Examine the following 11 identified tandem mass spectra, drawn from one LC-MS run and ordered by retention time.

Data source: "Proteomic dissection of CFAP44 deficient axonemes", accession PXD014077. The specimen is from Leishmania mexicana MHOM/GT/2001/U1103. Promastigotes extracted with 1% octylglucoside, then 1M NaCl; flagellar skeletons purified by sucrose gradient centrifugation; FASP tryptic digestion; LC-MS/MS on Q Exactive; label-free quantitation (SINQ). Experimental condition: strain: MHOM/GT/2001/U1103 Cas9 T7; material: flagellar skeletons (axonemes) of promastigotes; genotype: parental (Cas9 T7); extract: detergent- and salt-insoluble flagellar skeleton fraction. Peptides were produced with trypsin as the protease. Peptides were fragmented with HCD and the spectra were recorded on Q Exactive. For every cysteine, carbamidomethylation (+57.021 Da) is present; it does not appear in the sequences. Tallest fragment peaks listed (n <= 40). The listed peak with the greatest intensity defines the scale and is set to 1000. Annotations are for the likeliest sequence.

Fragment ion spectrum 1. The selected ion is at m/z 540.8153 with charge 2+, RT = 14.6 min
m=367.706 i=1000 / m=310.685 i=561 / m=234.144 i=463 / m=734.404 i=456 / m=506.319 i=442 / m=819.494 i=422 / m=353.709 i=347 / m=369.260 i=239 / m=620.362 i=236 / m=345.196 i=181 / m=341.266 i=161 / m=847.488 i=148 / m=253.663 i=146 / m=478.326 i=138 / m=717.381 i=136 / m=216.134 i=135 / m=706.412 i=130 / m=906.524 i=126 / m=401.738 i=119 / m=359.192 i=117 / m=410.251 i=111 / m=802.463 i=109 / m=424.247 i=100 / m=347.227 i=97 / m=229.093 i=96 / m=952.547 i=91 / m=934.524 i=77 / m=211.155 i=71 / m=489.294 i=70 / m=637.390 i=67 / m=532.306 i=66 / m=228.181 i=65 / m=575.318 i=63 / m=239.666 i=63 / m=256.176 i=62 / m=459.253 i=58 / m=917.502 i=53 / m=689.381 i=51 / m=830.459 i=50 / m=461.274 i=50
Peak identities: 216.134 (y2-18); 228.181 (a2); 229.093 (int(NN)); 234.144 (y2); 253.663 (b4^2); 256.176 (b2); 310.685 (b5^2); 341.266 (a3); 347.227 (y3); 359.192 (b6-17^2); 367.706 (b6^2); 369.260 (b3); 424.247 (b7^2); 459.253 (b8-17^2); 461.274 (y4); 478.326 (a4); 489.294 (b4-17); 506.319 (b4); 532.306 (prec-17^2); 575.318 (y5); 620.362 (b5); 706.412 (a6); 717.381 (b6-17); 734.404 (b6); 819.494 (a7); 830.459 (b7-17); 847.488 (b7); 906.524 (a8); 917.502 (b8-17); 934.524 (b8)
Sequences that fit:
#1 RVLHNNLSK (0.99)
Precursor error: -3.6 ppm
Cleavages seen: 7 of 8
From protein: Uncharacterized protein (LMXM_23_0080, E9AW08)
Order not fixed by the main ion series: R1-V2

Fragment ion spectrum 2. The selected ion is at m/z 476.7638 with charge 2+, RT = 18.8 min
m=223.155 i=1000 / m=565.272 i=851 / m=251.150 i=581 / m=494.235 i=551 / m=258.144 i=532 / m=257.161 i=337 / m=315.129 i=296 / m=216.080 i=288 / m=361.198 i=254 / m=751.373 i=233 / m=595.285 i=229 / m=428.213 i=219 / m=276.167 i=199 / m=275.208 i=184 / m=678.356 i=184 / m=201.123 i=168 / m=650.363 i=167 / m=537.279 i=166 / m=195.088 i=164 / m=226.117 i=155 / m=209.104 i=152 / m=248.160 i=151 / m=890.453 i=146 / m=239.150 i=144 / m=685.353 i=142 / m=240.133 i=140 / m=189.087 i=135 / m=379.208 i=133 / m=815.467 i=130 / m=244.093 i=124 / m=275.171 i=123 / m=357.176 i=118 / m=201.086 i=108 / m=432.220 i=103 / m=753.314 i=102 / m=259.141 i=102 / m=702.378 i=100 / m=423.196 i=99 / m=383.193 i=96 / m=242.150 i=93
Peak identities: 223.155 (a2); 242.150 (int(IQ)); 244.093 (int(QD)); 251.150 (b2); 257.161 (y2-18); 258.144 (y2-17); 275.171 (y2); 315.129 (int(QDA)); 357.176 (int(IQD)); 361.198 (b3-18); 379.208 (b3); 428.213 (int(IQDA)); 494.235 (b4); 537.279 (a5); 565.272 (b5); 650.363 (a6); 678.356 (b6); 685.353 (y6-17); 702.378 (y6); 815.467 (y7)
Sequences that fit:
#1 HIQDAIQK (0.99)
Precursor error: -0.8 ppm
Cleavages seen: 6 of 7
Order not fixed by the main ion series: Q7-K8

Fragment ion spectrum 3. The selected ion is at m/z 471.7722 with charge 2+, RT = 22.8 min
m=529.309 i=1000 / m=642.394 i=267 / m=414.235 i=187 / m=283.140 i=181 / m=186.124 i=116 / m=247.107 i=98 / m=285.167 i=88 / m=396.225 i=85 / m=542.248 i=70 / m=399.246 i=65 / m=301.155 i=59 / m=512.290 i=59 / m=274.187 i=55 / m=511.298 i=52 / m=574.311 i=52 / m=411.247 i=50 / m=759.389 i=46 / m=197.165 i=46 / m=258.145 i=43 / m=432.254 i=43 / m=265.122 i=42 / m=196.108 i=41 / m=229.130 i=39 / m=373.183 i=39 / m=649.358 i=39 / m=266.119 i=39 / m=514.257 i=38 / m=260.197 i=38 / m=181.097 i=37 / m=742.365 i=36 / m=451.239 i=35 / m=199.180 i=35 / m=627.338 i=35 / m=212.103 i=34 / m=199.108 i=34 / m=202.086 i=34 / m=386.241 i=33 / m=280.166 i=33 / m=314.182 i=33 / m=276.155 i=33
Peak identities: 186.124 (int(GK)); 199.108 (b4-17^2); 258.145 (int(TVG)); 283.140 (b3-18); 301.155 (b3); 314.182 (y3-17); 386.241 (a4); 396.225 (b4-18); 414.235 (b4); 432.254 (y4); 511.298 (b5); 512.290 (y5-17); 529.309 (y5); 642.394 (y6)
Sequences that fit:
#1 DGKLPTVGR (0.90)
Precursor error: +0.4 ppm
Cleavages seen: 3 of 8
From protein: Uncharacterized protein (LMXM_24_1990, E9AX45)
Order not fixed by the main ion series: D1-K3, T6-R9

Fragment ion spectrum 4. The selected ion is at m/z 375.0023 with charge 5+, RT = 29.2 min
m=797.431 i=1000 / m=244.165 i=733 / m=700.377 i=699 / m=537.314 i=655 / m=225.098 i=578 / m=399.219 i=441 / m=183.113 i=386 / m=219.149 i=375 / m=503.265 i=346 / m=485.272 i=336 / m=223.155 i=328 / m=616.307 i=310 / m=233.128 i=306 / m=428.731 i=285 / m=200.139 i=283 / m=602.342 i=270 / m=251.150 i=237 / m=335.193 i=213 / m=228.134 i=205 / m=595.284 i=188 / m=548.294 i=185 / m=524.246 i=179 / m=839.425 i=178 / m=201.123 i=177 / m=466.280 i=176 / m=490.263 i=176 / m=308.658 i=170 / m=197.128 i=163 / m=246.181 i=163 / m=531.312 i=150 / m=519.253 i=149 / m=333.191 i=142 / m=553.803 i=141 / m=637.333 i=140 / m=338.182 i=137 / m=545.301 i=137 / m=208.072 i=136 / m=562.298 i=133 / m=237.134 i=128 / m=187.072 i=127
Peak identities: 428.731 (y7^2); 485.272 (y8^2); 524.246 (b5); 548.294 (y4-17); 553.803 (y9^2); 595.284 (b6); 839.425 (y7-17)
Sequences that fit:
#1 ASHIDAAVHIGPHSFRR (0.90)
Precursor error: +2.2 ppm
Cleavages seen: 5 of 16
From protein: Uncharacterized protein (LMXM_31_0380, E9B2F9)
Order not fixed by the main ion series: A1-D5, A7-V8, G11-R17

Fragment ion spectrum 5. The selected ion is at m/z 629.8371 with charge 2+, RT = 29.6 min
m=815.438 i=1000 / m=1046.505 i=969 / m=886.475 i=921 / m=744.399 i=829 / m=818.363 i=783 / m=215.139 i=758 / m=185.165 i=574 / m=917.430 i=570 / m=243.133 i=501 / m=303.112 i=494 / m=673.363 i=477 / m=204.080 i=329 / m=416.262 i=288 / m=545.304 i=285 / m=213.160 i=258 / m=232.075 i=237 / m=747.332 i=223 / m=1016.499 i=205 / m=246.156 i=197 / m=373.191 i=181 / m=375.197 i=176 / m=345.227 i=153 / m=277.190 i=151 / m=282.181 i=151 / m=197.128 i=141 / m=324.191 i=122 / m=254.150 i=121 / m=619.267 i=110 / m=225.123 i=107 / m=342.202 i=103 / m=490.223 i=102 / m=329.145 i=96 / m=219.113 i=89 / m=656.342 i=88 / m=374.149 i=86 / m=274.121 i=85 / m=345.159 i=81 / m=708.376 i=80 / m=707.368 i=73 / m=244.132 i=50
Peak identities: 185.165 (a2); 204.080 (int(CA-28)); 213.160 (b2); 232.075 (int(CA)); 274.121 (int(LC)); 303.112 (int(CAA)); 329.145 (int(AQE)); 345.159 (int(LCA)); 345.227 (y3); 373.191 (b3); 374.149 (int(CAAA)); 416.262 (y4); 545.304 (y5); 656.342 (y6-17); 673.363 (y6); 744.399 (y7); 815.438 (y8); 886.475 (y9); 1046.505 (y10)
Sequences that fit:
#1 VLCAAAQEAAVR (0.90)
Precursor error: +7.7 ppm
Cleavages seen: 8 of 11
From protein: Uncharacterized protein (LMXM_33_0560, E9B4M5)
Order not fixed by the main ion series: V1-L2, A10-R12
Apparently also in the isolation window: ELVVAQEDEAR/2 at m/z 629.82, with 243.133 (b2); 246.156 (y2); 342.202 (b3); 375.197 (y3); 490.223 (y4); 619.267 (y5); 747.332 (y6); 818.363 (y7); 917.430 (y8); 1016.499 (y9)

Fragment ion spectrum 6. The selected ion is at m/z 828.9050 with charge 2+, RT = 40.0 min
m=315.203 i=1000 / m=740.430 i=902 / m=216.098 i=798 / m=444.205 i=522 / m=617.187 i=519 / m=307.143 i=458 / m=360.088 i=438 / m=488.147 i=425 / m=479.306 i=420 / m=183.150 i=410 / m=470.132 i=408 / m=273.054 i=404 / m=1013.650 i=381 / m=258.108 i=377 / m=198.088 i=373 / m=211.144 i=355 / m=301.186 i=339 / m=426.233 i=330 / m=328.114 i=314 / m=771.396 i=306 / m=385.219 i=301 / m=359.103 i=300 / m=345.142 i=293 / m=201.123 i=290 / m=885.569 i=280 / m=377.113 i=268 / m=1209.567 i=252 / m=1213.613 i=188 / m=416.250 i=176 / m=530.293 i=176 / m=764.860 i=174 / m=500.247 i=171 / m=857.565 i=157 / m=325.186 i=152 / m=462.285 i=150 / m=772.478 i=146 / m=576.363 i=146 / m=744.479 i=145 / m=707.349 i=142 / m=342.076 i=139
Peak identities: 201.123 (a2); 307.143 (y2); 385.219 (b3); 444.205 (y3); 500.247 (b4); 771.396 (y12^2); 1213.613 (b10)
Sequences that fit:
#1 DLRDSIERLDHCK (0.90)
Precursor error: -5.7 ppm
Cleavages seen: 5 of 12
From protein: Uncharacterized protein (LMXM_14_1220, E9APW9)
Order not fixed by the main ion series: L2-R3, S5-D10, C12-K13

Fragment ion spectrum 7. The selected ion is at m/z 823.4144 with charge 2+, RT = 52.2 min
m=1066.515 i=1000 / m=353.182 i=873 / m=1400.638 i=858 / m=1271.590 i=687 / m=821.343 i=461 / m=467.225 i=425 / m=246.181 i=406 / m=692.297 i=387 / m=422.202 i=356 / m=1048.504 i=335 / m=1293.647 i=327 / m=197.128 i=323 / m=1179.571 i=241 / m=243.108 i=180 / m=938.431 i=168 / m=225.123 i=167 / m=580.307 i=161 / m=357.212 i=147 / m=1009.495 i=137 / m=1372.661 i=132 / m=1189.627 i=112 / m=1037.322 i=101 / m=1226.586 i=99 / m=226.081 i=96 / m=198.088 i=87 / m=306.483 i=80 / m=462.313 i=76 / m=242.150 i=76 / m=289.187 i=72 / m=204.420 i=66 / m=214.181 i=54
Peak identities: 197.128 (a2); 225.123 (b2); 242.150 (int(LQ)); 243.108 (int(QN)); 246.181 (y2); 353.182 (b3); 357.212 (y3-18); 467.225 (b4); 580.307 (b5); 1009.495 (b9); 1048.504 (y9-18); 1066.515 (y9); 1271.590 (b11); 1293.647 (y11); 1400.638 (b12)
Sequences that fit:
#1 [-17.0265]-QLQNLGTDRFDEVK (0.99)
Precursor error: +2.1 ppm
Cleavages seen: 7 of 13
Order not fixed by the main ion series: Q1-L2, G6-R9, F10-D11, V13-K14

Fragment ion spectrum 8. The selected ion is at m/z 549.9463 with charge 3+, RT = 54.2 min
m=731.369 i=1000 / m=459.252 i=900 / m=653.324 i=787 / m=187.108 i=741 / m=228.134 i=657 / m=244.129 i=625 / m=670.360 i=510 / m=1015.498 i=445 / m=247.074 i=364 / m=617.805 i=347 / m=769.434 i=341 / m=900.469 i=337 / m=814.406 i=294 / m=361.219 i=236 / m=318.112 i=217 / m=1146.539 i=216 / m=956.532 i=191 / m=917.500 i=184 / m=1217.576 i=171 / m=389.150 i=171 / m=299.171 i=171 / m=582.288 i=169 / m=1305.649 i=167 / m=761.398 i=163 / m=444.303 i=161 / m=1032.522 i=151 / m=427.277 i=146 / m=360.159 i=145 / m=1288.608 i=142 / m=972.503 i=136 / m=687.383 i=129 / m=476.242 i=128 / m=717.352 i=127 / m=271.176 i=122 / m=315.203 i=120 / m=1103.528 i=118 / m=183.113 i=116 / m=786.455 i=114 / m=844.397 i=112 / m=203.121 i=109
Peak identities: 187.108 (b2); 228.134 (int(GVA)); 244.129 (b3); 247.074 (int(MD)); 299.171 (int(GVAA)); 318.112 (int(AMD)); 389.150 (int(AAMD)); 427.277 (y3-17); 444.303 (y3); 459.252 (y7^2); 582.288 (y9^2); 617.805 (y10^2); 653.324 (y11^2); 670.360 (y5-17); 687.383 (y5); 731.369 (y13^2); 769.434 (y6-17); 786.455 (y6); 900.469 (y7-17); 917.500 (y7); 1015.498 (y8-17); 1032.522 (y8); 1146.539 (y9-17); 1217.576 (y10-17); 1288.608 (y11-17); 1305.649 (y11)
Sequences that fit:
#1 SVGVAAMDMVNEIRR (0.99)
Precursor error: -3.7 ppm
Cleavages seen: 10 of 14
From protein: H(+)-exporting diphosphatase (LMXM_30_1220, E9B1S0)
Order not fixed by the main ion series: S1-V2, N11-E12, I13-R15

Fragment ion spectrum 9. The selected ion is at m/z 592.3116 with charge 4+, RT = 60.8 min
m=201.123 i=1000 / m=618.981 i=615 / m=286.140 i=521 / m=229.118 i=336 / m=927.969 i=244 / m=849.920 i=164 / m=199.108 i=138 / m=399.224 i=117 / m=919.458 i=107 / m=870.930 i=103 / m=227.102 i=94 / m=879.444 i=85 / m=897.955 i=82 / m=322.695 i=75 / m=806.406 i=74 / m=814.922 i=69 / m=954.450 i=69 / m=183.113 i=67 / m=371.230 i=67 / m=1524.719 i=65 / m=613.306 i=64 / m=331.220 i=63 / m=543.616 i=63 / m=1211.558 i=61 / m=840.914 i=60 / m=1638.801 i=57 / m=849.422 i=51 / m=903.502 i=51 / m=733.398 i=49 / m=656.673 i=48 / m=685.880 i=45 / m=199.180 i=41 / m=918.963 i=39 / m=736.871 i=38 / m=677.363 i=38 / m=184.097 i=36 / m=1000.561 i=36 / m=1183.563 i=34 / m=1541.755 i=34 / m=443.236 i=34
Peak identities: 199.108 (int(PE-28)); 201.123 (a2); 227.102 (int(PE)); 229.118 (b2); 286.140 (b3); 322.695 (y5^2); 331.220 (y2); 371.230 (a4); 399.224 (b4); 443.236 (y3-17); 543.616 (y13^3); 618.981 (y15^3); 656.673 (y16^3); 677.363 (y11-17^2); 685.880 (y11^2); 806.406 (y13-17^2); 814.922 (y13^2); 870.930 (y14-17^2); 879.444 (y14^2); 918.963 (y15-18^2); 919.458 (y15-17^2); 927.969 (y15^2)
Sequences that fit:
#1 DLGLIPEEELRAEQEAIERR (0.90)
Precursor error: -2.7 ppm
Cleavages seen: 9 of 19
From protein: Uncharacterized protein (LMXM_19_1160, E9AS67)
Order not fixed by the main ion series: D1-L2, L10-E15, A16-E18

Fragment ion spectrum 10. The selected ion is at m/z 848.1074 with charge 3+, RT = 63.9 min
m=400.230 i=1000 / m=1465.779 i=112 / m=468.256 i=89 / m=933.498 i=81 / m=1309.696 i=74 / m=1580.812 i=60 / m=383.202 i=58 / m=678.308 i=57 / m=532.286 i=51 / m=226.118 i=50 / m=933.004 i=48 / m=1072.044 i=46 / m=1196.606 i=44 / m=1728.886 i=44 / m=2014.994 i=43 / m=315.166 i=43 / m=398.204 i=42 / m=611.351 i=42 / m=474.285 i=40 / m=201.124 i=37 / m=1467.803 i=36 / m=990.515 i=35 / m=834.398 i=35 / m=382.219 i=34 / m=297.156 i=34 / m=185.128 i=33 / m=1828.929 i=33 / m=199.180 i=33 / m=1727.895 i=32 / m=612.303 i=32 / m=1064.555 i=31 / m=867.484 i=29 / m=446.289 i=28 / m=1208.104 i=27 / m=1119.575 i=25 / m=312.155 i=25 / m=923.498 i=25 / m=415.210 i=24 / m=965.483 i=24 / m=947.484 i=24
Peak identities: 226.118 (int(PQ)); 297.156 (b3-18); 312.155 (int(VPD)); 315.166 (b3); 382.219 (y3-18); 383.202 (y3-17); 398.204 (b4-18); 400.230 (y3); 468.256 (int(DRVP)); 612.303 (y5); 678.308 (b6); 834.398 (b8); 867.484 (y7); 933.004 (y16^2); 933.498 (y16^2+i); 947.484 (b9); 965.483 (y8-17); 990.515 (y17^2); 1072.044 (b19^2)
Sequences that fit:
#1 KGETFDGVLCLNLIDRVPDPQR (0.90)
Precursor error: -0.2 ppm
Cleavages seen: 8 of 21
From protein: Methyltransferase type 11 domain-containing protein (LMXM_26_2000, E9AYI0)
Order not fixed by the main ion series: K1-E3, T4-F5, G7-V8, C10-D15, R16-V17, P18-D19, P20-R22

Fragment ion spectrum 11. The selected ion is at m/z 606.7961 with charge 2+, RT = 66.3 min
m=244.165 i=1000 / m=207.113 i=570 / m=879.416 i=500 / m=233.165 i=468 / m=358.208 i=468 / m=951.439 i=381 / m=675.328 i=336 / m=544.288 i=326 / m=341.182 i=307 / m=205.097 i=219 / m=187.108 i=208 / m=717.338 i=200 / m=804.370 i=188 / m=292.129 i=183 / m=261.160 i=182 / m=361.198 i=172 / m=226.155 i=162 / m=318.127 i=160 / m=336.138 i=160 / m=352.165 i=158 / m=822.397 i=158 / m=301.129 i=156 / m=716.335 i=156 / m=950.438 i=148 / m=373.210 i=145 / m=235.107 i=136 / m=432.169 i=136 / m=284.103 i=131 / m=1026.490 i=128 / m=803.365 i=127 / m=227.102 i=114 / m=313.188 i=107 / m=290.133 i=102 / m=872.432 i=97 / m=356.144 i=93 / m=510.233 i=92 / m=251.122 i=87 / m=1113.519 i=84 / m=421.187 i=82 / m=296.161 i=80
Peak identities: 187.108 (b2); 205.097 (int(FG)); 207.113 (int(SF-28)); 226.155 (y2-18); 235.107 (int(SF)); 244.165 (y2); 290.133 (int(MW-28)); 292.129 (int(SFG)); 301.129 (int(WN)); 318.127 (int(MW)); 336.138 (int(GFM)); 341.182 (y3-17); 352.165 (int(FGF)); 358.208 (y3); 432.169 (int(MWN)); 544.288 (y4); 675.328 (y5); 822.397 (y6); 879.416 (y7); 1026.490 (y8); 1113.519 (y9)
Sequences that fit:
#1 VSFGFMWNPK (0.99)
Precursor error: -1.7 ppm
Cleavages seen: 8 of 9
From protein: 40S ribosomal protein S7 (LMXM_01_0410, E9AJC9)
Order not fixed by the main ion series: P9-K10